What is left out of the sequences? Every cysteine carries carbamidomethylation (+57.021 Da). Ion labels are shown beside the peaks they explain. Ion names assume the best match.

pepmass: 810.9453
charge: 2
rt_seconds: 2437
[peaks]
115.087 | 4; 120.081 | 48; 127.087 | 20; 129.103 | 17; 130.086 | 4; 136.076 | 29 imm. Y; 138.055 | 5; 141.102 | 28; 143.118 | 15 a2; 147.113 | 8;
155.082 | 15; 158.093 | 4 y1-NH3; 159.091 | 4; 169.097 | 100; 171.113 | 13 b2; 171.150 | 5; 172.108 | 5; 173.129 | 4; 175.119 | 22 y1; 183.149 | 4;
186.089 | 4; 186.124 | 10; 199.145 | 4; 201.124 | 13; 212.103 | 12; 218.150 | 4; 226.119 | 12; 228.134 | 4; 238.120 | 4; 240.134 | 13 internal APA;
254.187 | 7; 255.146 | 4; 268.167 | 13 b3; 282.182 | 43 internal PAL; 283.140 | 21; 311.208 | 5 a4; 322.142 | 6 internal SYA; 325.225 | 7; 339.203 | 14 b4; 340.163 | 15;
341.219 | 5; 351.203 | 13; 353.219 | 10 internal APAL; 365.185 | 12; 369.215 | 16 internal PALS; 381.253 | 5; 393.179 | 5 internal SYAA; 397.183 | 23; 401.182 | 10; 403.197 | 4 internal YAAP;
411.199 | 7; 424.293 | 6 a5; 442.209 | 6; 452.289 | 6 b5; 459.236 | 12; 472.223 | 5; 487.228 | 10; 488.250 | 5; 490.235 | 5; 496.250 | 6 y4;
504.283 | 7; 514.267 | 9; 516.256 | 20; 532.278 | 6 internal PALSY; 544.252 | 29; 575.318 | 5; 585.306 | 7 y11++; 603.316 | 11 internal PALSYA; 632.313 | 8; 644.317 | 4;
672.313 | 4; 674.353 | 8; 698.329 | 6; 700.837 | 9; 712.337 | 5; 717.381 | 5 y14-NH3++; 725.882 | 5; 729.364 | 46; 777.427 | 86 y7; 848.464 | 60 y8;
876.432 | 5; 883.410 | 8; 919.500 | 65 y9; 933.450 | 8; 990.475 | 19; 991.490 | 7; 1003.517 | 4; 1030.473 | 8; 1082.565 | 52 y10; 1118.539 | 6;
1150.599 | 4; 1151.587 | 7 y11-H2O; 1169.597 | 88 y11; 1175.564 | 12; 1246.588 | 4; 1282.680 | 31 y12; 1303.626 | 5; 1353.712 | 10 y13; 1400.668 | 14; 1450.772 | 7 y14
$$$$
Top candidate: VAPALSYAAPALSYAR - high, 99%
Formula: C75H117N19O21
Theoretical neutral mass: 1619.8671 Da
Backbone bonds with an ion: 10 of 15
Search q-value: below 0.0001
Residues the ladder does not order: V1-A2, P10-L12, S13-A15

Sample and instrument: The sample: material: dried whole insect powder. The digest was prepared with trypsin. The experiment used Q Exactive HF as its mass spectrometer.